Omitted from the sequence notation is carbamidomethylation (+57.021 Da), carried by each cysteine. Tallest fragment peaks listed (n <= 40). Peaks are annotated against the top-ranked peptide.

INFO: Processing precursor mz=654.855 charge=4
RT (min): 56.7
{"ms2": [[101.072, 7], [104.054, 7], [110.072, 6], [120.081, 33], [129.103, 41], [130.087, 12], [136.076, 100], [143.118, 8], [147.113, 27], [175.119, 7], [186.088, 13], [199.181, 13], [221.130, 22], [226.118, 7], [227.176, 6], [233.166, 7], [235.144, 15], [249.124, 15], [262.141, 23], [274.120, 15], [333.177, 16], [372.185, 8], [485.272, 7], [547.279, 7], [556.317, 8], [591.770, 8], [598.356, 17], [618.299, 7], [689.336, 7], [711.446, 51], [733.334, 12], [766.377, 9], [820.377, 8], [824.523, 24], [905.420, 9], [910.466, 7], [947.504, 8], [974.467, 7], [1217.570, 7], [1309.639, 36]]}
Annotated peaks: y1 = 147.113, y2 = 262.141, y3 = 333.177, y5 = 547.279, y7 = 733.334, y10 = 974.467, b3 = 372.185, b4 = 485.272, b5 = 598.356, b6 = 711.446, b7 = 824.523, y1-18 = 129.103, y1-17 = 130.087, b2-17 = 226.118, int GQ = 186.088, int LL-28 = 199.181, int LL = 227.176, imm Q = 101.072, imm Y = 136.076
Peptide matches:
1. KNELLLIYVGQQDKGALADDVADK (highly likely, 90%)
Modified residues: none
Formula: C115H190N30O39
Intensity explained: 62%
Cleavages seen: 11 of 23
Protein: Uncharacterized protein (FUT82_10540, A0A0B7GX27)
Position in protein: 131-154

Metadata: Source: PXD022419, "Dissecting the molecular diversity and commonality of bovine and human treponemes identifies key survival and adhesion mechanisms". Recorded for this sample: material: cell pellet. The sample was digested using trypsin. The measurements were made on Q Exactive.